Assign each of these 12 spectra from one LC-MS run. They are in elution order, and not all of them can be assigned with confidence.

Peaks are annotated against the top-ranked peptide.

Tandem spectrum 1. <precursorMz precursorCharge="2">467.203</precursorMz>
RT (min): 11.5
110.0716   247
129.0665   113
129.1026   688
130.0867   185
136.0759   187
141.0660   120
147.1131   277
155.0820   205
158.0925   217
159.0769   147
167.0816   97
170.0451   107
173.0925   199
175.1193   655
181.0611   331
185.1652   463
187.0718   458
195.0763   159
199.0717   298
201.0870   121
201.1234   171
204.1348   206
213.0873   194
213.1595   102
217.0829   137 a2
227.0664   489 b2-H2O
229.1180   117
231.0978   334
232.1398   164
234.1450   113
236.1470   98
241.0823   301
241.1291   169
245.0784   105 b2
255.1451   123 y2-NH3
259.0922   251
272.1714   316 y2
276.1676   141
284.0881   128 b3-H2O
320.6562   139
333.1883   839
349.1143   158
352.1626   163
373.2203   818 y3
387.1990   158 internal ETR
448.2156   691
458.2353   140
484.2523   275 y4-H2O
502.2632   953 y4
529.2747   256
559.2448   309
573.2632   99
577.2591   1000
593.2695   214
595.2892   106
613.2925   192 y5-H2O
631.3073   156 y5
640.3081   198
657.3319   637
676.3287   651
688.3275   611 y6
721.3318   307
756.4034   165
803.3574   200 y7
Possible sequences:
1. EDGEETRP at M+1 [99%]
Modifications: none
Molecular formula: C36H57N11O18
Residues the ladder does not order: R7-P8

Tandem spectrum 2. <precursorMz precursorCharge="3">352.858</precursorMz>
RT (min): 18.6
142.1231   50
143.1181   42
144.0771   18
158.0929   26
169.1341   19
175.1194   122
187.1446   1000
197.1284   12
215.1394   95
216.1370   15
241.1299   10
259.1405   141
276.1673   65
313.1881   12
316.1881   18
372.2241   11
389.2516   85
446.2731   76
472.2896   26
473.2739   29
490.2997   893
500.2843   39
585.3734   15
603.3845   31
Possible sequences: no confident match

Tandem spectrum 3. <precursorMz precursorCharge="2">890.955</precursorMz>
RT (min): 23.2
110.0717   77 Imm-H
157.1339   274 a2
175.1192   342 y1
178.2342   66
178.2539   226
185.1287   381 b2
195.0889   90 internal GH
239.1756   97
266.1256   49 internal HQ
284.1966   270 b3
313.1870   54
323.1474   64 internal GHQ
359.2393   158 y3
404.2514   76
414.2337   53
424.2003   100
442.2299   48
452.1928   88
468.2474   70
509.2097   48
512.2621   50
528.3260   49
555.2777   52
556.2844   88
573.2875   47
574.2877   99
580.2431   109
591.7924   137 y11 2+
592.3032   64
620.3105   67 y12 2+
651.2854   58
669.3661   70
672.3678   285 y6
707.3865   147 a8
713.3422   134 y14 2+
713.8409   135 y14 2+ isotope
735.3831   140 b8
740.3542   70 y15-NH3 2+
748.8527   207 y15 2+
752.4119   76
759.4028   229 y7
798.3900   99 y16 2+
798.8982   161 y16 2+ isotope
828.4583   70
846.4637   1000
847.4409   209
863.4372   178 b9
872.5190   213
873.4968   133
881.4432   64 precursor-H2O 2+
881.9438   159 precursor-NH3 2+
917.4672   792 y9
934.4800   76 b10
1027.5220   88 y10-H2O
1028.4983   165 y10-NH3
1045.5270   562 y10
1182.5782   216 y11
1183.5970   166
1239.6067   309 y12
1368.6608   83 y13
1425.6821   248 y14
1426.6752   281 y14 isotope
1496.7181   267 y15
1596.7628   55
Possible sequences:
1. ALVAGEGHQASSPSEAIR at M+1 [99%]
Modifications: none
Molecular formula: C74H122N24O27
Protein match: 2,3-bisphosphoglycerate-independent phosphoglycerate mutase (gpmI, Q2RLT9)
Location: 207-224
Organism: Moorella thermoacetica
Residues the ladder does not order: A1-L2, P13-E15, A16-I17

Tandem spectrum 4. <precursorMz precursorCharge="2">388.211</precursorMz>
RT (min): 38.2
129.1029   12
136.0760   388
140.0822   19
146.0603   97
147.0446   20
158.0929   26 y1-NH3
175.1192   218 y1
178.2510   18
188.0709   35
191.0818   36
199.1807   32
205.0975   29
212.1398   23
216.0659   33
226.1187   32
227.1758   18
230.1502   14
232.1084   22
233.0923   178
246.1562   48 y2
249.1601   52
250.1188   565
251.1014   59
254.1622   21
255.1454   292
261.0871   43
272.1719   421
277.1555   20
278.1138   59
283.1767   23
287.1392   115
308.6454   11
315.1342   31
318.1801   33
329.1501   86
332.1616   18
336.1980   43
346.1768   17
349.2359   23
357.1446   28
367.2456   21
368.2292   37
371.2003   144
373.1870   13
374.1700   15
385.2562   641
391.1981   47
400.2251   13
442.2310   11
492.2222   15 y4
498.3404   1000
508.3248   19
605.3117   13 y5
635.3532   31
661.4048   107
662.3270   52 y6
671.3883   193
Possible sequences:
1. LGLMN[Deamidated]AR [70%]

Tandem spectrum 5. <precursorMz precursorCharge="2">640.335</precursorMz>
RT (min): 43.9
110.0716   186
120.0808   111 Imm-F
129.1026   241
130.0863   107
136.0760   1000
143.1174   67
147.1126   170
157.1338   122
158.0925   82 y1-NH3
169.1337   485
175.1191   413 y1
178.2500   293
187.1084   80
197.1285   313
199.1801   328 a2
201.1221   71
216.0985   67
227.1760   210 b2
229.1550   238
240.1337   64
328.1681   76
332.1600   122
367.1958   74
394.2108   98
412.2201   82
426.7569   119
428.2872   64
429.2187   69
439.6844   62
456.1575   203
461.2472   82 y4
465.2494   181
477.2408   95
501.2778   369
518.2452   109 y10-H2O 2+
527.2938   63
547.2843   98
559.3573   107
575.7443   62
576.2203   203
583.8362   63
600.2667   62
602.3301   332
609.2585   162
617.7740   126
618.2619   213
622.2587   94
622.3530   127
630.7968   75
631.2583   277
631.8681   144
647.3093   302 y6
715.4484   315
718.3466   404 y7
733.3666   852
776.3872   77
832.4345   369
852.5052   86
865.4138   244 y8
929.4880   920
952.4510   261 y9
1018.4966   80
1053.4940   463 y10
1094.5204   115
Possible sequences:
1. LLTSFAGESQAR [99%]
Modifications: none
Molecular formula: C55H90N16O19
Protein match: Rubrerythrin (Moth_1286, Q2RIY9)
Location: 13-24
Organism: Moorella thermoacetica
Cleavage: one end was not made by the enzyme
Residues the ladder does not order: G7-E8, S9-A11
Apparently also in the isolation window: VSYPVMTPSAAR [z=2] - 187.1084: b2, 501.2778: y5, 733.3666: y7, 832.4345: y8, 929.4880: y9

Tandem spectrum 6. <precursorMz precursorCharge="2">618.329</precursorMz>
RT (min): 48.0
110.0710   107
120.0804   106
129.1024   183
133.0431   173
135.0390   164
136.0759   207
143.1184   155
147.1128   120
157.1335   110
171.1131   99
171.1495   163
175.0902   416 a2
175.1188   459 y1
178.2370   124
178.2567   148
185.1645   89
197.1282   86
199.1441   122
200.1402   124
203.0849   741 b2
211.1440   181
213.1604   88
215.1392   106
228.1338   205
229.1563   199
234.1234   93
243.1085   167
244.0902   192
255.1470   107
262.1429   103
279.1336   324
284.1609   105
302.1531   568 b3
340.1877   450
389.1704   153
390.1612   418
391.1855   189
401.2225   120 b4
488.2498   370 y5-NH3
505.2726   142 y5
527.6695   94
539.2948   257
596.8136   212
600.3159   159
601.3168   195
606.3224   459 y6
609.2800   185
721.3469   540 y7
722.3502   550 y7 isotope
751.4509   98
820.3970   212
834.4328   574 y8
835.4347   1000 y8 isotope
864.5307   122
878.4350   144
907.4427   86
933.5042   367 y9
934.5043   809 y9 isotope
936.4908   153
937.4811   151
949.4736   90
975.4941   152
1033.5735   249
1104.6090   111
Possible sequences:
1. MAVVLDTGSVSR at M+1 [99%]
Modifications: none
Molecular formula: C51H91N15O18S
Residues the ladder does not order: M1-A2, G8-S11

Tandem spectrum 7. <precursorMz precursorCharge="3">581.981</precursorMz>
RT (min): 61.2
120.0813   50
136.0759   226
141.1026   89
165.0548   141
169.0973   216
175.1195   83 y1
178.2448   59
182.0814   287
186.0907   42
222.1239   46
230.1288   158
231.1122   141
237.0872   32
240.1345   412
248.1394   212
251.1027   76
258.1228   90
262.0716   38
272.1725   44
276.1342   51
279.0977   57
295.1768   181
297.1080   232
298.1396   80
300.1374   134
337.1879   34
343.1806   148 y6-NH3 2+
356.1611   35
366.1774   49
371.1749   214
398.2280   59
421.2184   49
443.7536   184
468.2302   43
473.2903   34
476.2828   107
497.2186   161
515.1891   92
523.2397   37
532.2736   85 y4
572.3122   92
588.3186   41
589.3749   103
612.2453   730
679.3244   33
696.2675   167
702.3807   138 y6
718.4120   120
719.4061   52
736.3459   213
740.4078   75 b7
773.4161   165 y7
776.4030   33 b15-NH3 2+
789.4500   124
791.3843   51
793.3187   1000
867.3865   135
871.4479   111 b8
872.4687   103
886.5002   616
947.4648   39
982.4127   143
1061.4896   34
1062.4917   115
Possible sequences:
1. IIRDGQGMVAGIVEER at M+1 [85%]
Modifications: none
Molecular formula: C73H127N23O24S
Residues the ladder does not order: I1-G7, G11-I12, V13-E15

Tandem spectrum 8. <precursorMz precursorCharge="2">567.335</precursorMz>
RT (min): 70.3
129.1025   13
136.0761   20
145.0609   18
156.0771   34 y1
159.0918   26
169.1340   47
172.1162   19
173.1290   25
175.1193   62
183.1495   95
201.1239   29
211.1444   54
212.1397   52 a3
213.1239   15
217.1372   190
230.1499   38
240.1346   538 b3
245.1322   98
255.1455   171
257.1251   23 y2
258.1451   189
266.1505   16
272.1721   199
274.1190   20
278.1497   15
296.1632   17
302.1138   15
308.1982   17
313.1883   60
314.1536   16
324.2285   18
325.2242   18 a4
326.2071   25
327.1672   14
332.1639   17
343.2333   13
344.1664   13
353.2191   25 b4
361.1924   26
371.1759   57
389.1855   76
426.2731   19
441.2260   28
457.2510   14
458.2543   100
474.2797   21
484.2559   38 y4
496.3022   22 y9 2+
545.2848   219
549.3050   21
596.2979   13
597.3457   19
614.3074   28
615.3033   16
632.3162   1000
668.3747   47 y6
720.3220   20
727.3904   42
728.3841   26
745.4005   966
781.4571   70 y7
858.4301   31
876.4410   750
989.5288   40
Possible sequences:
1. AAPIIAINLTH [85%]
Modifications: none
Molecular formula: C52H88N14O14
Cleavage: one end was not made by the enzyme
Residues the ladder does not order: A6-I7, N8-L9

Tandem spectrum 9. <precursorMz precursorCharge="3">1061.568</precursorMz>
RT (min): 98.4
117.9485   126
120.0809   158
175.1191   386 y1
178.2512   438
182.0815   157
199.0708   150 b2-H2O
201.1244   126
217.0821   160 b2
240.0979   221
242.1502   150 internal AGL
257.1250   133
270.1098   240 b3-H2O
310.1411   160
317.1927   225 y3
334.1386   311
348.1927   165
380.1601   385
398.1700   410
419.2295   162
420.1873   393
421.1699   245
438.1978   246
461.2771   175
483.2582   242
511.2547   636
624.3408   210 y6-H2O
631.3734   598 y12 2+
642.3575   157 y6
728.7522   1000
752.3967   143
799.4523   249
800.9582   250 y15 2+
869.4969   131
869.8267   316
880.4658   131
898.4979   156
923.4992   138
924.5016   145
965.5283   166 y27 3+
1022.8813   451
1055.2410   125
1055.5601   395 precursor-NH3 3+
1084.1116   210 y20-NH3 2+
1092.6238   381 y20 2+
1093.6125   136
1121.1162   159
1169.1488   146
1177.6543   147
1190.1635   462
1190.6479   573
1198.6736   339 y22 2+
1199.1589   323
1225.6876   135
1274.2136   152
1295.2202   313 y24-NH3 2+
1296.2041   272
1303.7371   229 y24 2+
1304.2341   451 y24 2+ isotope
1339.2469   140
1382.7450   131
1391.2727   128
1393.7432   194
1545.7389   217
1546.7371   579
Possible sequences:
1. DTANSSPIPDWAGLRPLELPGPVRPVEAAR at M+1 [90%]
Modifications: none
Molecular formula: C141H225N41O43
Residues the ladder does not order: D1-T2, N4-S6, P7-I8, P9-D10, W11-R15, P16-E18, L19-R24, P25-E27

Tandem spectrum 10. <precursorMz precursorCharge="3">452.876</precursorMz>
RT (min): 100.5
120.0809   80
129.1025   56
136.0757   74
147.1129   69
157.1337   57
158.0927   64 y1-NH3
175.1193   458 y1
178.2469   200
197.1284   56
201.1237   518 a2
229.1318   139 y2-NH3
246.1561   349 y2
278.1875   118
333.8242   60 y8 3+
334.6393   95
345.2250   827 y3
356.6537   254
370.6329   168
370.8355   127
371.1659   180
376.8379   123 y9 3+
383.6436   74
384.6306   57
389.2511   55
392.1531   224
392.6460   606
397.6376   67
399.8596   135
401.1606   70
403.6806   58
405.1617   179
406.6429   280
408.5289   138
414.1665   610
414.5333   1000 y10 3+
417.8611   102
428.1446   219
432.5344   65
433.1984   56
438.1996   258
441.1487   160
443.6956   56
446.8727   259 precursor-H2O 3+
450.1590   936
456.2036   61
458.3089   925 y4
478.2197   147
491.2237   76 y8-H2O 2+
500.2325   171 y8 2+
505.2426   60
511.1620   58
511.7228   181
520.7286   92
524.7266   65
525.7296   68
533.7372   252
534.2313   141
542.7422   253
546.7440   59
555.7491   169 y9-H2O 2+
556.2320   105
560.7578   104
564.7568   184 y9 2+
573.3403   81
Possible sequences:
1. DLETWTDLVAR and a calcium ion in place of two protons (+37.947 Da), position not fixed by the fragments [90%]

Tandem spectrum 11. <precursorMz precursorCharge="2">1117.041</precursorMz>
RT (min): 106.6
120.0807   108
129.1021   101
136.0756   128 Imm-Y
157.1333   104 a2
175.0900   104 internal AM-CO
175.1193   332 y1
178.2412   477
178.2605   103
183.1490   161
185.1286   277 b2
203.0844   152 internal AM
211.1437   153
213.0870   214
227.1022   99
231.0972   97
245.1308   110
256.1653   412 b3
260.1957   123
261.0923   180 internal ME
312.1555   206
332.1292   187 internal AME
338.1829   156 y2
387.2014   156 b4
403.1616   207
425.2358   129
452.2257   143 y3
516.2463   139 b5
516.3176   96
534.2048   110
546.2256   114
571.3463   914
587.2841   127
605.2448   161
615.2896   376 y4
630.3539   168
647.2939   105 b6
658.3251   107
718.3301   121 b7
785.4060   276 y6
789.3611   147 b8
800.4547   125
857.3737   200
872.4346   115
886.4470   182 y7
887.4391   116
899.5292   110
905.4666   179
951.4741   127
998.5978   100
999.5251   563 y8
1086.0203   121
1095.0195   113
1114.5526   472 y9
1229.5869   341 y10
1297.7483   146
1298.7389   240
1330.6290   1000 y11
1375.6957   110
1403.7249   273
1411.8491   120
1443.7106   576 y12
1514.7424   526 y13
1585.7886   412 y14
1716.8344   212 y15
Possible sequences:
1. LAAMEMAAITDDLTGIYNYR at M+1 [99%]
Modifications: none
Molecular formula: C97H154N24O32S2
Residues the ladder does not order: L1-A2, G15-I16

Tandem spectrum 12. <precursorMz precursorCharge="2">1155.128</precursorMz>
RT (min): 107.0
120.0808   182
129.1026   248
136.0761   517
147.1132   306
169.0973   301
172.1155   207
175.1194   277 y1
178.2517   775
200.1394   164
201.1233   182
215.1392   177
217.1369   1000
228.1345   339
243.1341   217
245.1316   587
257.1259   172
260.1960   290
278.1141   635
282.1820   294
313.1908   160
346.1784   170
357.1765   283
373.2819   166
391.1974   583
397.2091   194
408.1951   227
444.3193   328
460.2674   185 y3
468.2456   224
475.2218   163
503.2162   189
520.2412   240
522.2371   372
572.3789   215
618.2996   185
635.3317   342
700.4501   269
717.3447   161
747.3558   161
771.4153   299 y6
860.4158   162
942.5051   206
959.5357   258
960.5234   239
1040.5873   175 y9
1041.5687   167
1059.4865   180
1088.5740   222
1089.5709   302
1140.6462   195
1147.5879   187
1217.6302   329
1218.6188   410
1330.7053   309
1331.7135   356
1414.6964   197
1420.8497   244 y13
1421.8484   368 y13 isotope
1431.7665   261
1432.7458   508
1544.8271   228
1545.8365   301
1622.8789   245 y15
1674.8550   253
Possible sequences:
1. AGSGIMGISN[Deamidated]PALVVGLPVDVWR [30%]
2. AGSGIMGISNPALVVGLPVDVWR at M+1 [25%]
A deamidated peptide is hard to tell from a heavier isotope of the unmodified one.

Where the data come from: The analysed material came from Moorella thermoacetica ATCC 39073. Sample details: strain: ATCC 39073. The proteins were cleaved with trypsin. Instrument: Orbitrap Fusion Lumos (fragmentation by HCD).